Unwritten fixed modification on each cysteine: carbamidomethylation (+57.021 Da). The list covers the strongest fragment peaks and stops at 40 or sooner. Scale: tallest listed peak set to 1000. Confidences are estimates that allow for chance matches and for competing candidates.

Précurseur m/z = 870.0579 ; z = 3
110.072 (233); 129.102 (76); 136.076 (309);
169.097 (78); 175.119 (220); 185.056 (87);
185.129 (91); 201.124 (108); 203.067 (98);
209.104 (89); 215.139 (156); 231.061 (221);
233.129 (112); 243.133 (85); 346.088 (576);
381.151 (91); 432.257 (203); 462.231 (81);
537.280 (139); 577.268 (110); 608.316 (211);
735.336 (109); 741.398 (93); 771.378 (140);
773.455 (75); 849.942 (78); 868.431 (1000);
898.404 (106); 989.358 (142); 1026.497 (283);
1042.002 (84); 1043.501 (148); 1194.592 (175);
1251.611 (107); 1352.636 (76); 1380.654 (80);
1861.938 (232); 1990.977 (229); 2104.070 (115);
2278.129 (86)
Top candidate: DDDLTDVVAHM[Oxidation]EGPAGTPYAGGTFR
How sure: 90%
Close rivals: none
Modified residues: oxidation on M11; Mass error: -1.1 ppm; Cleavages seen: 11 of 24; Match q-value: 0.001; Order taken from the database: L4-M11, P14-A15, G16-T17, G21-F24
Explained peaks:
110.072 (233) = H immonium; 129.102 (76) = unassigned; 136.076 (309) = Y immonium;
169.097 (78) = PA internal; 175.119 (220) = y1; 185.056 (87) = unassigned;
185.129 (91) = unassigned; 201.124 (108) = unassigned; 203.067 (98) = a2;
209.104 (89) = AH internal; 215.139 (156) = LT internal; 231.061 (221) = b2;
233.129 (112) = unassigned; 243.133 (85) = unassigned; 346.088 (576) = b3;
381.151 (91) = unassigned; 432.257 (203) = unassigned; 462.231 (81) = unassigned;
537.280 (139) = y5; 577.268 (110) = unassigned; 608.316 (211) = y6;
735.336 (109) = unassigned; 741.398 (93) = unassigned; 771.378 (140) = y7;
773.455 (75) = unassigned; 849.942 (78) = unassigned; 868.431 (1000) = y8;
898.404 (106) = unassigned; 989.358 (142) = unassigned; 1026.497 (283) = y10;
1042.002 (84) = unassigned; 1043.501 (148) = unassigned; 1194.592 (175) = y12;
1251.611 (107) = y13; 1352.636 (76) = unassigned; 1380.654 (80) = y14;
1861.938 (232) = unassigned; 1990.977 (229) = unassigned; 2104.070 (115) = unassigned;
2278.129 (86) = unassigned

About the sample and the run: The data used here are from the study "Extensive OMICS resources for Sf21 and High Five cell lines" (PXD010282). Species listed for the study: Spodoptera frugiperda and Trichoplusia ni. Sample details: strain: Sf21; material: cells; extract: tryptic peptides, high pH reversed-phase prefractionated; method: MaxQuant Andromeda peak list, HCD FTMS. Cleaved with trypsin. Note that fragments of known charge are reported as if singly charged.